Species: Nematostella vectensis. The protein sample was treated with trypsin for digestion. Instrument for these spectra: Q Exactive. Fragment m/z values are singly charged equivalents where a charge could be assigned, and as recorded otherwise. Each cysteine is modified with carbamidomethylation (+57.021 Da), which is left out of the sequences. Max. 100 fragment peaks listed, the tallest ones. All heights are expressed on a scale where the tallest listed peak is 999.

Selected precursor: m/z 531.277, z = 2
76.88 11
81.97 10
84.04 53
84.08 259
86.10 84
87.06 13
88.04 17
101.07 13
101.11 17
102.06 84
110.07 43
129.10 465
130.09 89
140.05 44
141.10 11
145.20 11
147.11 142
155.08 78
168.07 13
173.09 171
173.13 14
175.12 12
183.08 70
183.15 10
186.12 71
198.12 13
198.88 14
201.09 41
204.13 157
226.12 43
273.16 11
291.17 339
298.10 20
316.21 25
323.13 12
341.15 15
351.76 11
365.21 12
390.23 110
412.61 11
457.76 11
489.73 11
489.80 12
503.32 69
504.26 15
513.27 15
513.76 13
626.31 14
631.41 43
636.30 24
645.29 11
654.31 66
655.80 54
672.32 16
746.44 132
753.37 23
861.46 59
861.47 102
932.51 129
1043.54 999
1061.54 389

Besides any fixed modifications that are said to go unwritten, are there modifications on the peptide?
None to report.

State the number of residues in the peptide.
The peptide has 10 residues.

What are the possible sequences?
1. EADDKLVSGK (99%)

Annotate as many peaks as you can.
y1-H2O 129.10, p 1061.54, y3 291.17, imm(K-NH3) 84.08, a2 173.09, y2 204.13, y1 147.11, y7 746.44, y9 932.51, y4 390.23, y8 861.47, y1-NH3 130.09, a1 102.06, imm(L/I) 86.10, y2-H2O 186.12, b2-H2O 183.08, y5 503.32, b6-H2O 654.31, imm(E-H2O) 84.04, y6 631.41, b2 201.09, y6++ 316.21, b7-H2O 753.37, b3-H2O 298.10, imm(K) 101.11, imm(D) 88.04, b6 672.32, y7-NH3++ 365.21, y3-H2O 273.16

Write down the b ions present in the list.
b2 and b6.

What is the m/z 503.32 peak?
That peak, m/z 503.32, is y5: the last 5 residues (LVSGK), charge 1+.